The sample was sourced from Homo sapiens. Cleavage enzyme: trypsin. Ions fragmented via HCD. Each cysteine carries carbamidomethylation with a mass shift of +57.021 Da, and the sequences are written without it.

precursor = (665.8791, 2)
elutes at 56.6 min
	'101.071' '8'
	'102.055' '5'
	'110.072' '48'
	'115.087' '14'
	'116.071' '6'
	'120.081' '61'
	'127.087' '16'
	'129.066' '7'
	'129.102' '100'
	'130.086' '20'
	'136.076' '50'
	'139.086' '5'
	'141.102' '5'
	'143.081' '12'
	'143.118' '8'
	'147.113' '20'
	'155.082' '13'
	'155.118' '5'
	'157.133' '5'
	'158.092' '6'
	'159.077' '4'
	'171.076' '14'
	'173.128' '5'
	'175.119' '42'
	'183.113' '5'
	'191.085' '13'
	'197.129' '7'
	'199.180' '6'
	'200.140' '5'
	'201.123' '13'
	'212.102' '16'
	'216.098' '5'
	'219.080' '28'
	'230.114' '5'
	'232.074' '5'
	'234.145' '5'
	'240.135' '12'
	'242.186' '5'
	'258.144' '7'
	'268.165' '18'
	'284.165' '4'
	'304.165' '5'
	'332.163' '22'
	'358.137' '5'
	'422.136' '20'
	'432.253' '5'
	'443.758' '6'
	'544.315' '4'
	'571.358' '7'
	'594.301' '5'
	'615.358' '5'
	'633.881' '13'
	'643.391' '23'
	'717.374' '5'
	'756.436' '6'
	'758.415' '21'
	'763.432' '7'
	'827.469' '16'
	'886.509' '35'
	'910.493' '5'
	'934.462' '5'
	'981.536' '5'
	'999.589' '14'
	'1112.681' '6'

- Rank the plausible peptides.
  #1 M[Oxidation]ALIKDVLQQR - firm

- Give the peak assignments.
  175.119 = y1+ | 886.509 = y7+ | 219.080 = b2+ | 643.391 = y5+ | 332.163 = b3+ | 758.415 = y6+ | 268.165 = b3-CH4SO+ | 999.589 = y8+ | 633.881 = precursor-CH4SO++ | 191.085 = a2+ | 155.082 = b2-CH4SO+ | 101.071 = Imm-Q | 158.092 = y1-NH3+ | 443.758 = y7++ | 1112.681 = y9+ | 304.165 = a3+ | 544.315 = y4+

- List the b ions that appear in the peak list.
  b2 and b3.